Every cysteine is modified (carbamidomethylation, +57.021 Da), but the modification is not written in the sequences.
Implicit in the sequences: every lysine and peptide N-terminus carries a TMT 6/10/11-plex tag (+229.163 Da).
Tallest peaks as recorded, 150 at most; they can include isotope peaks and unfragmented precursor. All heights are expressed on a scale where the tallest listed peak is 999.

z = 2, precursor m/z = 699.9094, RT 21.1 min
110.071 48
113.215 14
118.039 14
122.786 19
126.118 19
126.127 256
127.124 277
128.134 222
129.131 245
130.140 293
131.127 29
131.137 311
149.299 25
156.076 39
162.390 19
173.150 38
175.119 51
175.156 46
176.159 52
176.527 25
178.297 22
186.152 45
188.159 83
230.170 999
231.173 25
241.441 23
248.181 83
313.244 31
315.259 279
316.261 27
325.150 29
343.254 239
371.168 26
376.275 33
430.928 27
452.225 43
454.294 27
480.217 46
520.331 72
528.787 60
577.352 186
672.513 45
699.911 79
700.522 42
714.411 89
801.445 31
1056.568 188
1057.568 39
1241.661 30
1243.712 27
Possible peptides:
1) LPGTSHGGSK [0.99]
Chemical formula: C55[13C]8H105N15[15N]2O18 | Calculated monoisotopic mass: 1397.8033 Da | Explained intensity: 80% | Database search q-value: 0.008 | Precursor neutral mass: 1397.804 Da
Peak identities: 376.275 y1 +K, 520.331 y3 +GS, 577.352 y4 +G, 714.411 y5 +H, 801.445 y6 +S, 1056.568 y9 +PGT, 528.787 y9++, 343.254 b1 +L, 315.259 a1, 699.911 precursor++, 110.071 imm. H, 230.170 whole tag, 126.118 reporter ion, 126.127 reporter ion, 127.124 reporter ion, 128.134 reporter ion, 129.131 reporter ion, 130.140 reporter ion, 131.137 reporter ion, 231.173 whole tag isotope, 316.261 a1 isotope, 1057.568 y9 isotope

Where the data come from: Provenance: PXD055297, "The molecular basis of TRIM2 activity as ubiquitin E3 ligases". The study covers Homo sapiens and Mus musculus. Conditions of this sample: method: TMT isobaric labelling, high pH reversed-phase fractionation, nanoLC-MS/MS DDA; fraction: fraction 3. Digestion protease: trypsin. Fragmented by HCD.